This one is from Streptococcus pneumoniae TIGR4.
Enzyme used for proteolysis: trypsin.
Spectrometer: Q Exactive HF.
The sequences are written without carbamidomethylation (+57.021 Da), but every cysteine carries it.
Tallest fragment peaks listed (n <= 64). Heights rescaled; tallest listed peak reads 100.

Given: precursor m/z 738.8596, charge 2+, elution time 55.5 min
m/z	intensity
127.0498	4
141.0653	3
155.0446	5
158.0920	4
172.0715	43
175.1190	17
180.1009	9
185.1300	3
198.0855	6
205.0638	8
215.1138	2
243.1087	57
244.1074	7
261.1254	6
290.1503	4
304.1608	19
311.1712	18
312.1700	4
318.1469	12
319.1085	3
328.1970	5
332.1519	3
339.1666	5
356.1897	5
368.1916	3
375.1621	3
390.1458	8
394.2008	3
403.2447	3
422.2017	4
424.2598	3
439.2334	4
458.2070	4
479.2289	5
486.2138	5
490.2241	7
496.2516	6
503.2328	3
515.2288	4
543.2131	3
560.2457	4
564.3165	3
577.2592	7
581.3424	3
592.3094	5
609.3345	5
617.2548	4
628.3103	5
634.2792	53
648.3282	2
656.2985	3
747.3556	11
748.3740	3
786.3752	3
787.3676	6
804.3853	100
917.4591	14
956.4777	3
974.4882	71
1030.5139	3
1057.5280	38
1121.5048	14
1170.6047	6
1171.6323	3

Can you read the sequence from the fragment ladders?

With a charge of 2+, the precursor at m/z 738.8596 amounts to 1475.705 Da as a neutral molecule.

From the C-terminus, the y series, with water plus one proton (19.018) as its origin:
y1 175.1190: +156.1012 = R
y2 304.1608: +129.0418 = E
y 490.2241: +186.0633 = possibly W, or A + D, or E + G (order not shown)
y 577.2592: +87.0351 = S
y 634.2792: +57.0200 = G
y 747.3556: +113.0764 = L/I
y 804.3853: +57.0297 = G
y 917.4591: +113.0738 = L/I
y 974.4882: +57.0291 = G
y 1121.5048: +147.0166 = M(+15.99)
Going from the last y ion to the whole peptide (MH+): 355.21 = a gap of unknown composition

b ladder from the N-terminus, baseline proton = 1.007:
b2 172.0715: +171.0642 = possibly G + N (order not shown)
b3 243.1087: +71.0372 = A
b4 356.1897: +113.0810 = L/I
b5 503.2328: +147.0431 = M(+15.99)
b6 560.2457: +57.0129 = G

Result: {171.0642}ALM[Oxidation]GLGLGS{186.0633}ER, incomplete where a mass is shown. L stands for leucine or isoleucine, which have the same mass.

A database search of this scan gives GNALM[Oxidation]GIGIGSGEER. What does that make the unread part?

Gap 171.0642 -> GN (171.064)
Gap 186.0633 -> GE (186.064)
Its calculated mass is 1475.704 Da, and the precursor gives 1475.705.

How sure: confident, 99%
Labelled peaks:
804.3853,y8
974.4882,y10
243.1087,b3
634.2792,y6
172.0715,b2
1057.5280,y11-CH4SO
304.1608,y2
175.1190,y1
1121.5048,y11
917.4591,y9
318.1469,internal-LM[Oxidation]G
747.3556,y7
205.0638,internal-M[Oxidation]G
577.2592,y5
490.2241,y4
496.2516,b6-CH4SO
787.3676,y8-NH3
261.1254,internal-LM[Oxidation]
1170.6047,y12-CH4SO
155.0446,b2-NH3
339.1666,b4-NH3
356.1897,b4
328.1970,a4
479.2289,y10-NH3(2+)
609.3345,b7-CH4SO
617.2548,y6-NH3
158.0920,y1-NH3
560.2457,b6
656.2985,b7-NH3
543.2131,b6-NH3
503.2328,b5
786.3752,y8-H2O
185.1300,internal-AL
956.4777,y10-H2O
215.1138,a3